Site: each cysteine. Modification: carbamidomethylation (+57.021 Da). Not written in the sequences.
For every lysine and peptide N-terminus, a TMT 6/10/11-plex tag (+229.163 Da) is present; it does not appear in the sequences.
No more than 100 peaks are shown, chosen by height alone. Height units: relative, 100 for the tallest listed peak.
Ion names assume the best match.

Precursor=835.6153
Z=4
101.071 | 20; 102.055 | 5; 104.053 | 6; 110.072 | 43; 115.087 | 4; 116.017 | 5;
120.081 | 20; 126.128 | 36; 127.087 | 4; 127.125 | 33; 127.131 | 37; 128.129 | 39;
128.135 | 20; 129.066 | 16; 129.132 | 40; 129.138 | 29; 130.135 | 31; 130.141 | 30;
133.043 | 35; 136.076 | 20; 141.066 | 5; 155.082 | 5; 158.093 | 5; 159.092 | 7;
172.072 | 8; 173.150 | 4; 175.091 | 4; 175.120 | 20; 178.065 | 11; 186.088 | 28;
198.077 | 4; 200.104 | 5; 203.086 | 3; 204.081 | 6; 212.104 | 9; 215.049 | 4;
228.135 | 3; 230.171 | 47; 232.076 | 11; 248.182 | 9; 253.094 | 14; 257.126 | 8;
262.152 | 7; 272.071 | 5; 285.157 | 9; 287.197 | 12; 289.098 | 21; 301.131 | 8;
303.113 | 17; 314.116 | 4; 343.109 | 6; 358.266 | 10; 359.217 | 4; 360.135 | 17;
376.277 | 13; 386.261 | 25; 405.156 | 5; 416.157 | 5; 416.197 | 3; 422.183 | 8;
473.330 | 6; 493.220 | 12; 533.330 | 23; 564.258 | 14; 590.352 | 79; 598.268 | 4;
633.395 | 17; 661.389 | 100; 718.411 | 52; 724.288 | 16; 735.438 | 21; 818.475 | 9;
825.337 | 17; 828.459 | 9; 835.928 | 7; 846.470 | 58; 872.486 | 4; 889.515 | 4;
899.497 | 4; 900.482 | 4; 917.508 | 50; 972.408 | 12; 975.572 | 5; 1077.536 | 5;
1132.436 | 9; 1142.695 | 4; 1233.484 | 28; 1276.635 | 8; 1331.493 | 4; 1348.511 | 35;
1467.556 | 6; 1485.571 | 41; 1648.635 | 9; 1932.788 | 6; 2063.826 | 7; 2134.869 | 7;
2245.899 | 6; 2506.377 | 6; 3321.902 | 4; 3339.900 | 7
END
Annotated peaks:
| m/z | ion |
|---|---|
| 175.12 | y1+ |
| 262.15 | y2+ |
| 422.18 | y3+ |
| 493.22 | y4+ |
| 564.26 | y5+ |
| 724.29 | y6+ |
| 825.34 | y7+ |
| 972.41 | y8+ |
| 1132.44 | y9+ |
| 1233.48 | y10+ |
| 1348.51 | y11+ |
| 1485.57 | y12+ |
| 1648.64 | y13+ |
| 1932.79 | y16+ |
| 2063.83 | y17+ |
| 2134.87 | y18+ |
| 386.26 | b2+ |
| 533.33 | b3+ |
| 590.35 | b4+ |
| 661.39 | b5+ |
| 718.41 | b6+ |
| 846.47 | b7+ |
| 917.51 | b8+ |
| 1077.54 | b9+ |
| 1276.64 | b11+ |
| 158.09 | y1-NH3+ |
| 405.16 | y3-NH3+ |
| 1331.49 | y11-NH3+ |
| 1467.56 | y12-H2O+ |
| 2245.90 | y19-NH3+ |
| 828.46 | b7-H2O+ |
| 899.50 | b8-H2O+ |
| 900.48 | b8-NH3+ |
| 358.27 | a2+ |
| 633.40 | a5+ |
| 818.48 | a7+ |
| 889.52 | a8+ |
| 129.07 | int GA |
| 172.07 | int GN |
| 175.09 | int AM-CO |
| 186.09 | int GQ |
| 200.10 | int QA |
| 203.09 | int AM |
| 204.08 | int AC-CO |
| 228.14 | int NL |
| 232.08 | int AC |
| 253.09 | int HD |
| 257.13 | int AGQ |
| 285.16 | int GNL |
| 289.10 | int CQ |
| 301.13 | int YH |
| 303.11 | int MGN |
| 360.14 | int QAC |
| 416.16 | int YHD |
| 416.20 | int MGNL |
| 101.07 | imm(Q) |
| 104.05 | imm(M) |
| 110.07 | imm(H) |
| 120.08 | imm(F) |
| 133.04 | imm(C(cam)) |
| 136.08 | imm(Y) |
| 230.17 | cleaved tag |
| 126.13 | tag reporter |
| 127.13 | tag reporter |
| 127.13 | tag reporter |
| 128.13 | tag reporter |
| 128.14 | tag reporter |
| 129.13 | tag reporter |
| 129.14 | tag reporter |
| 130.14 | tag reporter |
| 130.14 | tag reporter |
Rank 1: GVFGAGQACQAMGNLYHDTCFTCAACSR [very strong]
Chemical formula: C135[13C]4H212N41[15N]O44S5
Calculated monoisotopic mass: 3338.4351 Da
Error: -0.9 ppm
Explained intensity: 88%
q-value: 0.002
Protein's organism: Homo sapiens
Precursor neutral mass: 3338.432 Da

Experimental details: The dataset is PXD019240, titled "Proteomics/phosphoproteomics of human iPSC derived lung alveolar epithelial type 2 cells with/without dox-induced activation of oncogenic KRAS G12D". In terms of species, the sample is from Homo sapiens. Digestion: trypsin. Mass spectrometer: Q Exactive HF-X. Note that fragments of known charge are reported as if singly charged.